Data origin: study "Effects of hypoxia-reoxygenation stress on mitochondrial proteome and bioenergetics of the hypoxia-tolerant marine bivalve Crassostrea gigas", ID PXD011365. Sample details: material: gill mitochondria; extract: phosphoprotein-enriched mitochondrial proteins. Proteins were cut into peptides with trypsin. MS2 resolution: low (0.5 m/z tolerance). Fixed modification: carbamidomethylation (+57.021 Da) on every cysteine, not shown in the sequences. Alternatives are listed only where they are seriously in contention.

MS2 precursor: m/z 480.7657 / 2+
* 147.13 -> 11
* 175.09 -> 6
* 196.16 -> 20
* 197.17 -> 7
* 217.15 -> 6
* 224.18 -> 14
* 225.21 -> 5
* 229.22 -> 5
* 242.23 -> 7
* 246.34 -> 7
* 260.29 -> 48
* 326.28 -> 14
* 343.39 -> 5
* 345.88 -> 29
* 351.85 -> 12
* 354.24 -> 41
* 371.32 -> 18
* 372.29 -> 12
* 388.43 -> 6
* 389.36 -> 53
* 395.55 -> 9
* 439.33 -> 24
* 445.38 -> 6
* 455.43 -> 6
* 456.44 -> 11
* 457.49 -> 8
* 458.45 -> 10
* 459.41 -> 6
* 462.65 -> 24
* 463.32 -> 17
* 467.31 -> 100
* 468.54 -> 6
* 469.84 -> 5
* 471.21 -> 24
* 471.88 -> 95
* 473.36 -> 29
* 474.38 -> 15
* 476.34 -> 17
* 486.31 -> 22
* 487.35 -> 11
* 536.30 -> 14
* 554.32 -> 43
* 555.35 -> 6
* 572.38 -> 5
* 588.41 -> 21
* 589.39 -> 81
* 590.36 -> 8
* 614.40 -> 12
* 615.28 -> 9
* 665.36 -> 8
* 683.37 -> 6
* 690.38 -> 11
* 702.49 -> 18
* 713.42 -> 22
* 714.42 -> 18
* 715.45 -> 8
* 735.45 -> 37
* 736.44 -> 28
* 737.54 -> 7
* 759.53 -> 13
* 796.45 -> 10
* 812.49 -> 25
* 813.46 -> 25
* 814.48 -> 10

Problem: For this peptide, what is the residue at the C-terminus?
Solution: Lysine [K].

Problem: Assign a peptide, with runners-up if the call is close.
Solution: EEILSELK (prob. 98%)

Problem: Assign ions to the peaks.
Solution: 467.31: b4-H2O, 471.88: parent-H2O 2+, 589.39: y5, 389.36: y3, 260.29: y2, 554.32: b5-H2O, 354.24: b3-H2O, 702.49: y6, 371.32: y3-H2O, 476.34: y4, 351.85: y6 2+, 147.13: y1, 796.45: b7-H2O, 590.36: y5 M+1, 242.23: y2-H2O, 683.37: b6-H2O

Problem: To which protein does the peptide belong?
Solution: Mitochondrial proton/calcium exchanger protein (A0A8W8IU57), residues 745 to 752 (other genes whose proteins hold it: 3).

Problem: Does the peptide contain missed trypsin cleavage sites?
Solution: No.

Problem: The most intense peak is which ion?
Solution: m/z 467.31 is assigned as b4-H2O, that is, the first 4 residues (EEIL), charge 1+ after loss of water.